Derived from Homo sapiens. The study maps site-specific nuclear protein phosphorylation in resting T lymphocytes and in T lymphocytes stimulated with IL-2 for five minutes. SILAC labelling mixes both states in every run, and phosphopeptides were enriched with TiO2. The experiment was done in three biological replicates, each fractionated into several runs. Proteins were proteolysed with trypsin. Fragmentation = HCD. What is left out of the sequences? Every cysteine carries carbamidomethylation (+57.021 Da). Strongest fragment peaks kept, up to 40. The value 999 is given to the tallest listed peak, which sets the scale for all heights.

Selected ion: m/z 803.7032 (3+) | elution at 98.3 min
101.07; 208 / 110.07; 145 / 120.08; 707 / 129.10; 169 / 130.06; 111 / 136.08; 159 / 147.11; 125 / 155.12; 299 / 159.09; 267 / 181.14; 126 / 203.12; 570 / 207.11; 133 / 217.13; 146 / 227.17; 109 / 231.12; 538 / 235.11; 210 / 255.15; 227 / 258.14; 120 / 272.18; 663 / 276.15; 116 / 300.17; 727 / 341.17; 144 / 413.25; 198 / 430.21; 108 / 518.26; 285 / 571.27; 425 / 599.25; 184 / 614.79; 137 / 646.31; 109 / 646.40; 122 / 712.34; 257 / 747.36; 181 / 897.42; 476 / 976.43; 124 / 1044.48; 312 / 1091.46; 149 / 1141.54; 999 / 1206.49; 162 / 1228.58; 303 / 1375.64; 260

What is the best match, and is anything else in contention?
WLIVSFSGGQQDDDNTQNQEK
How sure: 0.99

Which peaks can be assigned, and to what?
immonium Q 101.07 | immonium F 120.08 | y1-H2O 129.10 | y1 147.11 | immonium W 159.09 | y2-H2O 258.14 | a2 272.18 | y2 276.15 | b2 300.17 | b3 413.25 | y4 518.26 | y5 646.31 | y6 747.36 | y8 976.43 | y9 1091.46 | y10 1206.49

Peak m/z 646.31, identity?
Identity of m/z 646.31: y5 - the last 5 residues (QNQEK), charge 1+.

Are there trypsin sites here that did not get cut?
There are none.